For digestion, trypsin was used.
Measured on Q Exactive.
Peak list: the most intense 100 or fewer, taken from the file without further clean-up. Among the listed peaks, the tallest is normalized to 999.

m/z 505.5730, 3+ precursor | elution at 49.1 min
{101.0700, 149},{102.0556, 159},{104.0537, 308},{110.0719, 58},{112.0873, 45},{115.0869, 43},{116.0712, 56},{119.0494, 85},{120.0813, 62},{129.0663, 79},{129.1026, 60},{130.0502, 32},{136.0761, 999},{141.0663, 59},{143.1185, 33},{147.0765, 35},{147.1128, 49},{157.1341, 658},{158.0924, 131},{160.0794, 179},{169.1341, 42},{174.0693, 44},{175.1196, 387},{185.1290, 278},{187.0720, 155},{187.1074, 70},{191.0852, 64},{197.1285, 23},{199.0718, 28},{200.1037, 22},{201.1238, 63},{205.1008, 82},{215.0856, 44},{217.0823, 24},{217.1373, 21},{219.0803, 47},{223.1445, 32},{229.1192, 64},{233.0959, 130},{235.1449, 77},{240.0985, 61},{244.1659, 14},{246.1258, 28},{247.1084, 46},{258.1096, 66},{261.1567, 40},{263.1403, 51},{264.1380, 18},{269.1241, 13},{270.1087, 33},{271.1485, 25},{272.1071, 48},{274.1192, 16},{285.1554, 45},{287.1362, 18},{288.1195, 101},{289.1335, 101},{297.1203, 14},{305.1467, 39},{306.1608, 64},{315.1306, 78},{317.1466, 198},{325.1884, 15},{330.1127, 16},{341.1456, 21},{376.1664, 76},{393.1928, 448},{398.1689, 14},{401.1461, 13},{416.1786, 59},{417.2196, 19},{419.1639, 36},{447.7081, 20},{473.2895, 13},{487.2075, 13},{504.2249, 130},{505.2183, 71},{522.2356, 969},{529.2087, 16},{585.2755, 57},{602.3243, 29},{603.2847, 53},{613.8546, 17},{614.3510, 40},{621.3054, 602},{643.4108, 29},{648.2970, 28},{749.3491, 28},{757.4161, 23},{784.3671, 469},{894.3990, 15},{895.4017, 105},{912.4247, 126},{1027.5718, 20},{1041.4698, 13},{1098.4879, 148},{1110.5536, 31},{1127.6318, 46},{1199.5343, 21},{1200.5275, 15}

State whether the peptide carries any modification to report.
No modification to report.

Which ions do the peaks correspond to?
175.1196 → y1+ +R
306.1608 → y2+ +M
393.1928 → y3+ +S
522.2356 → y4+ +E
621.3054 → y5+ +V
784.3671 → y6+ +Y
912.4247 → y7+ +Q
1041.4698 → y8+ +E
1098.4879 → y9+ +G
1199.5343 → y10+ +T
185.1290 → b2+ +AL
417.2196 → b4+ +MT
603.2847 → b6+ +GE
894.3990 → b8+ +QY
158.0924 → y1-NH3+
289.1335 → y2-NH3+
376.1664 → y3-NH3+
504.2249 → y4-H2O+
895.4017 → y7-NH3+
447.7081 → y7-H2O++
585.2755 → b6-H2O+
157.1341 → a2+
187.0720 → internal GE
191.0852 → internal SM-CO
199.0718 → internal ES-H2O
201.1238 → internal VE-CO
205.1008 → internal MT-CO
215.0856 → internal MT-H2O
217.0823 → internal ES
219.0803 → internal SM
229.1192 → internal VE
233.0959 → internal MT
235.1449 → internal YV-CO
240.0985 → internal EQ-H2O
258.1096 → internal EQ
263.1403 → internal YV
270.1087 → internal TGE-H2O
288.1195 → internal TGE
297.1203 → internal GEQ-H2O
315.1306 → internal GEQ
416.1786 → internal TGEQ
419.1639 → internal MTGE
101.0700 → imm(Q)
102.0556 → imm(E)
104.0537 → imm(M)
112.0873 → imm(R-NH3)
136.0761 → imm(Y)
1200.5275 → y10+ isotope

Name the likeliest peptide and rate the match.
{"ALMTGEQYVESMR": "99%"}

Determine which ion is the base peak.
The signal at m/z 136.0761 is annotated imm(Y): the immonium ion of tyrosine.